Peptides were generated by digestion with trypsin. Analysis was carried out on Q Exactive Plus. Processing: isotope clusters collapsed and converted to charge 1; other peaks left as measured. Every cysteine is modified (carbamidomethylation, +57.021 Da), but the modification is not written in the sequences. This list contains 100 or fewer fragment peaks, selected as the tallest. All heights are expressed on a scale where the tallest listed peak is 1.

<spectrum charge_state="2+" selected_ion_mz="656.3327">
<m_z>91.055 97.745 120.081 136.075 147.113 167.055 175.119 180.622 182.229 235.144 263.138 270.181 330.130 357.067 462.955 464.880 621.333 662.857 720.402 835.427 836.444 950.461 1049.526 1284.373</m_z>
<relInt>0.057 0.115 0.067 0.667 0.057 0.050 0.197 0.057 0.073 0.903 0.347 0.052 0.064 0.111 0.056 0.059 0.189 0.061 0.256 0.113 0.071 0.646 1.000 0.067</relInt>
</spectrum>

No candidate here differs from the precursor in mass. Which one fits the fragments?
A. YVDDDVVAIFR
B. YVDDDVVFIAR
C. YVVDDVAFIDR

C, that is, YVVDDVAFIDR. Series b and y, matched ions: 3 for A, 3 for B and 7 for C.

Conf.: 99%
Peak annotations: 175.119 [y1], 621.333 [y5], 720.402 [y6], 835.427 [y7], 950.461 [y8], 1049.526 [y9], 263.138 [b2], 235.144 [a2], 330.130 [internal-VDD], 120.081 [F immonium], 136.075 [Y immonium]